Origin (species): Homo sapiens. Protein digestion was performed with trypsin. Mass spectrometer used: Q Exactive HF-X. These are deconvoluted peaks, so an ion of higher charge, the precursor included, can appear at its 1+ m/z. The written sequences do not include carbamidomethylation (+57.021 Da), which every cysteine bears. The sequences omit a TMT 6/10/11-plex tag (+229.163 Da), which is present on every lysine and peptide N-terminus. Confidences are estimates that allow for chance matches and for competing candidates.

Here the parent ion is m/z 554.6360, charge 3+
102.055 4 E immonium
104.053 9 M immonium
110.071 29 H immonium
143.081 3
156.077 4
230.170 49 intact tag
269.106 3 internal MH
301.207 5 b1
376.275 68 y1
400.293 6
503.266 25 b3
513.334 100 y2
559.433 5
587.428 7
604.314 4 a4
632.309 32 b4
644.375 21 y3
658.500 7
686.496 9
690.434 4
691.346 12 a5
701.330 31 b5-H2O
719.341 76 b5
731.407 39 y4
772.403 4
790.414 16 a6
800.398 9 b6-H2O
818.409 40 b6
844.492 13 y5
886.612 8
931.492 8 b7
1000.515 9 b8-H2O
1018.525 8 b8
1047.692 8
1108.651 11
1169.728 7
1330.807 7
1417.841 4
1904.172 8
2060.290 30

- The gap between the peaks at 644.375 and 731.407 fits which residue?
  The residue matching the gap of 87.032 is serine (S), residue mass 87.032.

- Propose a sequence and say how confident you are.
  ASDESVLSMHK
Reliability: 0.99